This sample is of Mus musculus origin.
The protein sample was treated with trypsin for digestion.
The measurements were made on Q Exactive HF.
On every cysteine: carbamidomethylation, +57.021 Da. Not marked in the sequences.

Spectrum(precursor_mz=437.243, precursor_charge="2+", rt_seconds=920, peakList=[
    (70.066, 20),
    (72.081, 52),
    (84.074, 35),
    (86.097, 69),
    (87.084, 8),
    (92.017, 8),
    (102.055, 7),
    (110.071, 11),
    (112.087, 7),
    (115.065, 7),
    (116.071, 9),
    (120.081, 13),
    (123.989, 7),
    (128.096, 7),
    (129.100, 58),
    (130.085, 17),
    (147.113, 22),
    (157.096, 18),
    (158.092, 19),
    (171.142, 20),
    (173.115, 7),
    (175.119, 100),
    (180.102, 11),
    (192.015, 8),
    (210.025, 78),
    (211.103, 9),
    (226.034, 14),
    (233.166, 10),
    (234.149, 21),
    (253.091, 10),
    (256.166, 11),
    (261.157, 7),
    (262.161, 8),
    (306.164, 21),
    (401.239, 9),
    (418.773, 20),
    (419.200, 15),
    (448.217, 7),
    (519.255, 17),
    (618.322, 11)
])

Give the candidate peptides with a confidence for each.
GVVVATGDR
Match probability: 0.99
Runners-up: -

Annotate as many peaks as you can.
ion	m/z
imm(V)	72.081
imm(R-17)	112.087
a2	129.100
b2	157.096
y1-17	158.092
y1	175.119
b3	256.166
y4	448.217
y5	519.255
y6	618.322

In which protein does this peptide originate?
Sodium/potassium-transporting ATPase subunit alpha-3 (Atp1a3, Q6PIC6), residues 246 to 254.

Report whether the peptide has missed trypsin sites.
No missed cleavages.

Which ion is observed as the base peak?
The peak at m/z 175.119 belongs to y1, i.e. the last residue (R), charge 1+.

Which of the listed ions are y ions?
y1, y4, y5 and y6.